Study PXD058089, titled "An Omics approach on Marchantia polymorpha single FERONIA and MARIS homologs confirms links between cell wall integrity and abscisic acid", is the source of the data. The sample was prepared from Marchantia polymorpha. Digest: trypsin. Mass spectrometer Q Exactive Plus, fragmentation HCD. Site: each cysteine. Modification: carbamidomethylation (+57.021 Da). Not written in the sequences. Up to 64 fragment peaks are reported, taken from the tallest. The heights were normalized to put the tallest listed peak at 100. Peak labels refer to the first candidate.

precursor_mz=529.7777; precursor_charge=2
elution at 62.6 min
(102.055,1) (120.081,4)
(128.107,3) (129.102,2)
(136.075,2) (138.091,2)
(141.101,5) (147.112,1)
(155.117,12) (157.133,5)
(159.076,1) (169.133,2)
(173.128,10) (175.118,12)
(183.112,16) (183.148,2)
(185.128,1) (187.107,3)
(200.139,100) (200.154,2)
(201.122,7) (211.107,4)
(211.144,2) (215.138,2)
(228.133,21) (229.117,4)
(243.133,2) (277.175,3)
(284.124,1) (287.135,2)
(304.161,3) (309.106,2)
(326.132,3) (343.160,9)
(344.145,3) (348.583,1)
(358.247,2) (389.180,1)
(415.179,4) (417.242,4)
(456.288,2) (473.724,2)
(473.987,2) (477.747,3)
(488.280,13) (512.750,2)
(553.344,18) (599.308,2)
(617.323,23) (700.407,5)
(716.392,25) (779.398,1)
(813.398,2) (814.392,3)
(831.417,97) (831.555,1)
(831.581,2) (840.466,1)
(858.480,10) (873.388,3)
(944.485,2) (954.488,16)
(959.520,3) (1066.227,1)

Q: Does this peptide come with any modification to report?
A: No, none to report.

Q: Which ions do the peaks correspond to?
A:
200.139 a2
831.417 y7
716.392 y6
617.323 y5
228.133 b2
488.280 y4
175.118 y1
343.160 b3
201.122 int ID-CO
157.133 int AL-CO
417.242 y3
211.107 b2-NH3
229.117 int ID
415.179 int DVEA
814.392 y7-NH3
326.132 b3-NH3
304.161 y2
344.145 int DVE
215.138 int LE-CO
287.135 y2-NH3
599.308 y5-H2O
243.133 int LE
185.128 int AL
102.055 imm(E)

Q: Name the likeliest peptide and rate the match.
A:
- NIDVEALER 0.99

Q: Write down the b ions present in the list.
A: b2 and b3.

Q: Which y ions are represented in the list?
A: y1, y2, y3, y4, y5, y6 and y7.

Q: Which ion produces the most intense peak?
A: At m/z 200.139: a2, corresponding to the first 2 residues (NI), charge 1+, minus CO.